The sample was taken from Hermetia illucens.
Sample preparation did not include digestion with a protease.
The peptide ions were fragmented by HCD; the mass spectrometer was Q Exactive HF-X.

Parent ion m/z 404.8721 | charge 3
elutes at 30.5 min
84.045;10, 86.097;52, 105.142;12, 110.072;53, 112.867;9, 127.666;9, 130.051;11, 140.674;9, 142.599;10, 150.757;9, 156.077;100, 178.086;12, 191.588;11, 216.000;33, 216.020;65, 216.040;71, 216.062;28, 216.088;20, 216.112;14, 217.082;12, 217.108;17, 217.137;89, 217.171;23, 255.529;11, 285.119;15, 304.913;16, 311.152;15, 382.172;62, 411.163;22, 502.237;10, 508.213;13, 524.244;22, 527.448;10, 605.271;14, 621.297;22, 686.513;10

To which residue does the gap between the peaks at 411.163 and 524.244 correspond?
The observed gap, 113.081, agrees with the residue mass of leucine or isoleucine (L/I), 113.084.

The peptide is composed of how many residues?
A total of 11 residues.

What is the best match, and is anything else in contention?
TGDHIPPIPEH, 0.99

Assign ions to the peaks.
{"imm E-H2O": 84.045, "imm L/I": 86.097, "imm H": 110.072, "y1": 156.077, "y3 2+": 191.588, "y2": 285.119, "b6 2+": 311.152, "y3": 382.172, "b4": 411.163, "b5": 524.244, "b6": 621.297}

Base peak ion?
m/z 156.077 corresponds to y1, i.e. the last residue (H), charge 1+.

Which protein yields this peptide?
Uncharacterized protein (HERILL_LOCUS5469, A0A7R8UL02), residues 87 to 97.

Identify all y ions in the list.
y1, y2 and y3.